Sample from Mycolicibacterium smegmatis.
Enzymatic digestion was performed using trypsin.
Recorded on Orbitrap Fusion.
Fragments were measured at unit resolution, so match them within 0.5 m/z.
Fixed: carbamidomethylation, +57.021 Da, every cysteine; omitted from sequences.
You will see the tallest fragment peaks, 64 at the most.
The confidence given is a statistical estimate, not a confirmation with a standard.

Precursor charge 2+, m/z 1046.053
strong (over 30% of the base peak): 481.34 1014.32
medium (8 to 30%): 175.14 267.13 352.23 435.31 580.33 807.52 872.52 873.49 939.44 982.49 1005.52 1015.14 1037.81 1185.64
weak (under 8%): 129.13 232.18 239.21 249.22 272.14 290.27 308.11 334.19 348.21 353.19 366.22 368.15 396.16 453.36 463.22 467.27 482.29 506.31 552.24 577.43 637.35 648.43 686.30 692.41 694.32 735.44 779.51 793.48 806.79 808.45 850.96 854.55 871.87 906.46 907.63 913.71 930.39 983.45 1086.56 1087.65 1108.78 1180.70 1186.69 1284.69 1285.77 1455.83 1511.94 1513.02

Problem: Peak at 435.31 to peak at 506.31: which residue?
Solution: Here the gap is 71.00, a match for alanine (A) with its residue mass of 71.04.

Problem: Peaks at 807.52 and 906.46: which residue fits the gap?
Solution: The match is valine (V): gap 98.94, residue mass 99.07.

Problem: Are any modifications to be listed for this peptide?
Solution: No, nothing to report.

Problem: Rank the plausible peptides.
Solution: LTHEVGGLVVVDHSAAAPYR (confidence 99%)

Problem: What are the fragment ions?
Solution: 175.14 [y1+]; 435.31 [y3+]; 506.31 [y4+]; 577.43 [y5+]; 648.43 [y6+]; 735.44 [y7+]; 872.52 [y8+]; 1185.64 [y11+]; 1284.69 [y12+]; 1511.94 [y15+]; 939.44 [y18++]; 352.23 [b3+]; 481.34 [b4+]; 580.33 [b5+]; 637.35 [b6+]; 694.32 [b7+]; 807.52 [b8+]; 906.46 [b9+]; 1005.52 [b10+]; 854.55 [y8-H2O+]; 334.19 [b3-H2O+]; 463.22 [b4-H2O+]; 453.36 [a4+]; 552.24 [a5+]; 779.51 [a8+]; 1037.81 [precursor-NH3++]; 353.19 [b3+ iso1]; 482.29 [b4+ iso1]; 808.45 [b8+ iso1]; 873.49 [y8+ iso1]; 907.63 [b9+ iso1]; 1186.69 [y11+ iso1]; 1285.77 [y12+ iso1]; 1513.02 [y15+ iso1]

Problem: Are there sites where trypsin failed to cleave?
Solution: It has none.

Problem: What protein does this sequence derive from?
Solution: Aminotransferase/cysteine desulfurase (MSMEI_6196, I7GAN2), residues 182 to 201.